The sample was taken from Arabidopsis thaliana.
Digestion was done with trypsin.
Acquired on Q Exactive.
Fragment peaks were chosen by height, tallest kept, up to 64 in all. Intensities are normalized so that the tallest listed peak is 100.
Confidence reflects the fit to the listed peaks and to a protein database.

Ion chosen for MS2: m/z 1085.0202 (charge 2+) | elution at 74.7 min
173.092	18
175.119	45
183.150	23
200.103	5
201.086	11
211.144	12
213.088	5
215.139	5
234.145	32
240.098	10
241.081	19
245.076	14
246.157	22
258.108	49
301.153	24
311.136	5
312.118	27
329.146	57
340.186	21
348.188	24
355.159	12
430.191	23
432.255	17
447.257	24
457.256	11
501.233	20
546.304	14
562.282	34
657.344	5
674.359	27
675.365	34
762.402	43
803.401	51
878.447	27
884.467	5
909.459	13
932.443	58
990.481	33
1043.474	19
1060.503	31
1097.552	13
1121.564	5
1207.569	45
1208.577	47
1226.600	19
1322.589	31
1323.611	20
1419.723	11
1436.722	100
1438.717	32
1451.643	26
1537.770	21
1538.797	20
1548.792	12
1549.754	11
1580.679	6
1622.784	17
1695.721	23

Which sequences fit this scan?
  TAQEAMTPIESTFSLDVNSK, near certain

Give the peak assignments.
y(13) at 1436.72, internal-AQE at 329.15, y(11)-H2O at 1208.58, y(7) at 762.40, y(5) at 562.28, y(6) at 675.37, y(18)-NH3 2+ at 990.48, y(2) at 234.15, b(3) at 301.15, y(4) at 447.26, y(3) at 348.19, b(4) at 430.19, y(14) at 1537.77, internal-PIE at 340.19, b(5) at 501.23, y(11) at 1226.60, b(2) at 173.09, y(10) at 1097.55, y(8) at 909.46, y(13)-NH3 at 1419.72, internal-AQE-H2O at 311.14, y(6)-H2O at 657.34

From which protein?
DUF21 domain-containing protein At4g14230 (CBSDUF2, Q4V3C7), residues 226 to 245 (not unique: other genes encoding it, 2).